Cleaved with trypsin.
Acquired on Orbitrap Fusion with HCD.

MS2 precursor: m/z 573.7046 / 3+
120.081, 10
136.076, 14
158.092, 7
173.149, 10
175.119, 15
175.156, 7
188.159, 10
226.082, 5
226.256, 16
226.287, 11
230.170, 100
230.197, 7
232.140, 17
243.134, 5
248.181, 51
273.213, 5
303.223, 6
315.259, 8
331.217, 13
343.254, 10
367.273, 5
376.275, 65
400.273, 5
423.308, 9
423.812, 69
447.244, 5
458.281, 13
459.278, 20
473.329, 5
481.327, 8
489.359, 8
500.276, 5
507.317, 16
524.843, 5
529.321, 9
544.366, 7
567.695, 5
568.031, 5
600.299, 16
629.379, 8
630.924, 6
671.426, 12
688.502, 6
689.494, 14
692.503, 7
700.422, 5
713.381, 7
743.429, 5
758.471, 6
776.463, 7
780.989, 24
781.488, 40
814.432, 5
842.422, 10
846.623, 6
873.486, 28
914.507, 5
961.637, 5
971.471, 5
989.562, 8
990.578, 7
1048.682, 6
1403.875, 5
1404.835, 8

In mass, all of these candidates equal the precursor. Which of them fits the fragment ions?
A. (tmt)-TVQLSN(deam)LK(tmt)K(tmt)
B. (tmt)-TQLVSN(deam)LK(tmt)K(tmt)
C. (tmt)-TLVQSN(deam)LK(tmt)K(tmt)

B, sequence (tmt)-TQLVSN(deam)LK(tmt)K(tmt). b and y ions with a match: 12 for A, 14 for B and 12 for C.

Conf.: 99%
Peak assignments: 376.28 is y1, 367.27 is y2^2, 846.62 is y3, 423.81 is y3^2, 961.64 is y4, 481.33 is y4^2, 1048.68 is y5, 524.84 is y5^2, 630.92 is y7^2, 331.22 is b1, 459.28 is b2, 671.43 is b4, 758.47 is b5, 873.49 is b6, 303.22 is a1, 544.37 is a3, 567.70 is precursor-18^3, 568.03 is precursor-17^3, 230.17 is intact tag